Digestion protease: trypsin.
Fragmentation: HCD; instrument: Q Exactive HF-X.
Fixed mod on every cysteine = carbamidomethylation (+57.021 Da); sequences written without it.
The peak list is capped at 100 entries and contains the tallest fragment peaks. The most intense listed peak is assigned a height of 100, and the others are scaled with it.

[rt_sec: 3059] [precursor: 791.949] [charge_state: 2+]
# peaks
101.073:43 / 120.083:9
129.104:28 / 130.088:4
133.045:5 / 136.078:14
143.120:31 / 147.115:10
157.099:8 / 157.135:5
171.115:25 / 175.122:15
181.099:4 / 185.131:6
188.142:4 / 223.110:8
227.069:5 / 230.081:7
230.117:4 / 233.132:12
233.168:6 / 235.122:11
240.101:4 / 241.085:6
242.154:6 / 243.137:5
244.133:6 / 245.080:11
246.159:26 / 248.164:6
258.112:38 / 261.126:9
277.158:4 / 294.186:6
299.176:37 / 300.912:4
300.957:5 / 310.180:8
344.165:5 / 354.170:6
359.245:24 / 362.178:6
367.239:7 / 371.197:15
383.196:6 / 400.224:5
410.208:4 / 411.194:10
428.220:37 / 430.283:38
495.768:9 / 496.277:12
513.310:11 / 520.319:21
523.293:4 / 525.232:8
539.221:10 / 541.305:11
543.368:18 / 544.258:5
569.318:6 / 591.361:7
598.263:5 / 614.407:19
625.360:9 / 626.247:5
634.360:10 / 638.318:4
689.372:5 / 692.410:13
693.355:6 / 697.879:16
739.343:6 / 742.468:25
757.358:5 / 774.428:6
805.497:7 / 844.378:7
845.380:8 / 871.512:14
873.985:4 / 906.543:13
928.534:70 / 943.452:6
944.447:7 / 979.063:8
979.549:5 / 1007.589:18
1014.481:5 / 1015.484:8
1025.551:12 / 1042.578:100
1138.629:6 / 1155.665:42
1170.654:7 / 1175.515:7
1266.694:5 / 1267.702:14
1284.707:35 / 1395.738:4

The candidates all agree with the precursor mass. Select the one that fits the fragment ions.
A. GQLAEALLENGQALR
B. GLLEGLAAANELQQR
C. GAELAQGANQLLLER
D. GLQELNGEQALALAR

D - GLQELNGEQALALAR.

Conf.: 0.90
Peaks accounted for:
| m/z | ion |
|---|---|
| 175.122 | y1+ |
| 246.159 | y2+ |
| 359.245 | y3+ |
| 430.283 | y4+ |
| 543.368 | y5+ |
| 614.407 | y6+ |
| 742.468 | y7+ |
| 871.512 | y8+ |
| 928.534 | y9+ |
| 1042.578 | y10+ |
| 1155.665 | y11+ |
| 1284.707 | y12+ |
| 171.115 | b2+ |
| 299.176 | b3+ |
| 428.220 | b4+ |
| 541.305 | b5+ |
| 1025.551 | y10-NH3+ |
| 1138.629 | y11-NH3+ |
| 1266.694 | y12-H2O+ |
| 1395.738 | y13-NH3+ |
| 697.879 | y13-H2O++ |
| 410.208 | b4-H2O+ |
| 411.194 | b4-NH3+ |
| 523.293 | b5-H2O+ |
| 638.318 | b6-NH3+ |
| 143.120 | a2+ |
| 400.224 | a4+ |
| 513.310 | a5+ |
| 157.135 | int AL-CO |
| 185.131 | int AL |
| 230.117 | int QE-CO |
| 240.101 | int QE-H2O |
| 242.154 | int LQ |
| 243.137 | int EL |
| 258.112 | int QE |
| 371.197 | int LQE |
| 101.073 | Imm-Q |
Likely co-fragmented peptide: GVSYCAVCDGAFFK (2+, m/z 790.86): y1+ 147.115, b2+ 157.099, b3+ 244.133, y2+ 294.186, y5+ 569.318, y7+ 844.378, y8+ 943.452, y9+ 1014.481